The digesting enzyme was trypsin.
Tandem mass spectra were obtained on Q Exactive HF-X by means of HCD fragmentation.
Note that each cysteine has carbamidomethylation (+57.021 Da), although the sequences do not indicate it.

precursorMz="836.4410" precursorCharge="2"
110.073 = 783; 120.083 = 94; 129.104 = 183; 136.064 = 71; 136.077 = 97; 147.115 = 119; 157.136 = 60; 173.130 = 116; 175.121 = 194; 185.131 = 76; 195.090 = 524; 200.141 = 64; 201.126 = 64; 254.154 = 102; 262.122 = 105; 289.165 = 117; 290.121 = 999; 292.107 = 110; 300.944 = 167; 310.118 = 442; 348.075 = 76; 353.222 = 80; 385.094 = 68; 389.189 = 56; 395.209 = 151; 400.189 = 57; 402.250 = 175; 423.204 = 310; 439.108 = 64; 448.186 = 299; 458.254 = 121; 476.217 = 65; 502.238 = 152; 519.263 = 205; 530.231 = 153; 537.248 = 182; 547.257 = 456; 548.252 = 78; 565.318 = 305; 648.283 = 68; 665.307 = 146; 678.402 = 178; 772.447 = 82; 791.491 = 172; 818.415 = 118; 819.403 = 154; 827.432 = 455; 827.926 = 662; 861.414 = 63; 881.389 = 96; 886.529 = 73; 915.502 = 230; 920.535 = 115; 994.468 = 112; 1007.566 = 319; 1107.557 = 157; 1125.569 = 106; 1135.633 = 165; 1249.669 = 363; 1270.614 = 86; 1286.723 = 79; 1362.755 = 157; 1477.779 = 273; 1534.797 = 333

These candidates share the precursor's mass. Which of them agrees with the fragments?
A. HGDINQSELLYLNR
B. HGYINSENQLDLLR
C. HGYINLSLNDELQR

A

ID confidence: 0.99
Marked peaks:
m/z 175.121: y1
m/z 289.165: y2
m/z 402.250: y3
m/z 565.318: y4
m/z 678.402: y5
m/z 791.491: y6
m/z 920.535: y7
m/z 1007.566: y8
m/z 1135.633: y9
m/z 1249.669: y10
m/z 1362.755: y11
m/z 1477.779: y12
m/z 1534.797: y13
m/z 195.090: b2
m/z 310.118: b3
m/z 423.204: b4
m/z 537.248: b5
m/z 665.307: b6
m/z 881.389: b8
m/z 994.468: b9
m/z 1107.557: b10
m/z 1270.614: b11
m/z 292.107: b3-H2O
m/z 648.283: b6-NH3
m/z 395.209: a4
m/z 827.432: parent-H2O++
m/z 827.926: parent-NH3++
m/z 400.189: internal GDIN
m/z 110.073: immonium H
m/z 136.077: immonium Y